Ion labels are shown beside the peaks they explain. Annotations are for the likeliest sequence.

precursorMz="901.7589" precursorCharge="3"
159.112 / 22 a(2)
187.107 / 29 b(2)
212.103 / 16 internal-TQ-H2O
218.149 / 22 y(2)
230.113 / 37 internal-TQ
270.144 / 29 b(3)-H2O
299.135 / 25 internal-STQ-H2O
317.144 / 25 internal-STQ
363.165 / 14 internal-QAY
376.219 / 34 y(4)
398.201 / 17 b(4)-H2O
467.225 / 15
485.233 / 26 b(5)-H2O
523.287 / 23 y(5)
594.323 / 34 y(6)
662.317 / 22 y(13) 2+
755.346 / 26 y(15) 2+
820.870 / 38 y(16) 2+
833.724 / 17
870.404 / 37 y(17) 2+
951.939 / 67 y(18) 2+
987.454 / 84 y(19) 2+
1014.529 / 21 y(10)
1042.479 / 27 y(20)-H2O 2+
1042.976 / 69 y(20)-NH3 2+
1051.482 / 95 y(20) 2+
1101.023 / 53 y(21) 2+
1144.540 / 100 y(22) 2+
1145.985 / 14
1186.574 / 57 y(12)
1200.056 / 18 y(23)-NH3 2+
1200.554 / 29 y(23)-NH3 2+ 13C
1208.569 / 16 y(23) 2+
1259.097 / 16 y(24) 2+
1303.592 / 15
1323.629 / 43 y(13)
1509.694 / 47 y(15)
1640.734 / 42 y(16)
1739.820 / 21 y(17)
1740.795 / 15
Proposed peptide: VSTQSVQAYVMGEHGDSSFVAFSAAK
Probability: 99%
Modifications: none | Monoisotopic mass: 2702.2646 Da | Explained intensity: 94% | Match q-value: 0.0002 | Precursor neutral mass: 2702.255 Da

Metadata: Protein cleavage by trypsin. Instrument used: LTQ Orbitrap Elite. Fragmentation used: HCD.